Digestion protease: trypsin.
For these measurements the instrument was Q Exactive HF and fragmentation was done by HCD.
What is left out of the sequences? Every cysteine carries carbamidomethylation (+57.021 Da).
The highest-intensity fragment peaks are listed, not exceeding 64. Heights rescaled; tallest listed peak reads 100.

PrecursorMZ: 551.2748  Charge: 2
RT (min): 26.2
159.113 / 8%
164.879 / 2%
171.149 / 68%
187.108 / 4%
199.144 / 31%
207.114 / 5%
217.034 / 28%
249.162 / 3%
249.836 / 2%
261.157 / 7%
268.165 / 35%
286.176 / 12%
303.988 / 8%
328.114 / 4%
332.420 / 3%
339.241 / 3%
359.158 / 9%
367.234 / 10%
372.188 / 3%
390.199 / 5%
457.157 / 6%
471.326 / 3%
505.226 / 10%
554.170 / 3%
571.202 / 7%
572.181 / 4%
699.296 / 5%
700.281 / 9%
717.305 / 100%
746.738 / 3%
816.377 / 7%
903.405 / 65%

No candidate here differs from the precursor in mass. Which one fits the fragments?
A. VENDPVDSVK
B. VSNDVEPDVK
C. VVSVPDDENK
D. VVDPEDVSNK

VVSVPDDENK, listed as C. Compare the matched b and y ions: 0 for A, 1 for B, 9 for C and 3 for D.

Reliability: 0.99
Identified fragments:
int VS-CO	159.113
a2+	171.149
int VS	187.108
b2+	199.144
y2+	261.157
b3-H2O+	268.165
b3+	286.176
int PDD	328.114
y6++	359.158
b4-H2O+	367.234
y3-H2O+	372.188
y3+	390.199
int PDDE	457.157
y4+	505.226
int PDDEN	571.202
y6-H2O+	699.296
y6-NH3+	700.281
y6+	717.305
y7+	816.377
y8+	903.405